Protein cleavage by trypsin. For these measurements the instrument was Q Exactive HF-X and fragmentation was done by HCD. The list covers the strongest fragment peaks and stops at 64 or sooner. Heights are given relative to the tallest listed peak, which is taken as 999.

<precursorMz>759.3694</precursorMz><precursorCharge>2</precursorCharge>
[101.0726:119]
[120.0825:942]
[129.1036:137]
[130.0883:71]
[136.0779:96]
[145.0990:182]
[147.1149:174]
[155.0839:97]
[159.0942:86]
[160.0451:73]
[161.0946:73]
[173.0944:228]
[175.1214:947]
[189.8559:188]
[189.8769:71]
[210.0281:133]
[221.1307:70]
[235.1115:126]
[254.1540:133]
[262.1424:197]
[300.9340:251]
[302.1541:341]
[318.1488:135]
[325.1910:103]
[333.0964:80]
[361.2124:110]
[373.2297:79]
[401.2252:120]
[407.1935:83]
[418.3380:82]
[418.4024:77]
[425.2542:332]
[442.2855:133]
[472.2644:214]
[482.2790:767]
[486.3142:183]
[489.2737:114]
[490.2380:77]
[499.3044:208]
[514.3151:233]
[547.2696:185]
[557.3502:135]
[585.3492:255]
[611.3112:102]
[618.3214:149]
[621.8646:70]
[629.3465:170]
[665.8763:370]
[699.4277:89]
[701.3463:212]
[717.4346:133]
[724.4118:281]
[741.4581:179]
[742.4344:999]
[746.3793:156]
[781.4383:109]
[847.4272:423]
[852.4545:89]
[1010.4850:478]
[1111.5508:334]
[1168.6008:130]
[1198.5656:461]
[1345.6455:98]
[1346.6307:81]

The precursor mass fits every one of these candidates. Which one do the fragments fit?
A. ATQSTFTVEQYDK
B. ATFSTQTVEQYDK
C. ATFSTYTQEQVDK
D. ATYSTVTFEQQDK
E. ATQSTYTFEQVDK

C, namely ATFSTYTQEQVDK. Count the b and y ions that match: 4 for A, 7 for B, 12 for C, 4 for D and 7 for E.

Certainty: 99%
Labelled peaks: 101.07 -> immonium Q, 120.08 -> immonium F, 129.10 -> y1-H2O, 130.09 -> y1-NH3, 136.08 -> immonium Y, 145.10 -> a2, 147.11 -> y1, 155.08 -> b2-H2O, 173.09 -> b2, 262.14 -> y2, 302.15 -> b3-H2O, 361.21 -> y3, 407.19 -> b4, 489.27 -> y4, 490.24 -> b5-H2O, 547.27 -> y9-H2O(2+), 618.32 -> y5, 746.38 -> y6, 847.43 -> y7, 1010.49 -> y8, 1111.55 -> y9, 1198.57 -> y10, 1345.65 -> y11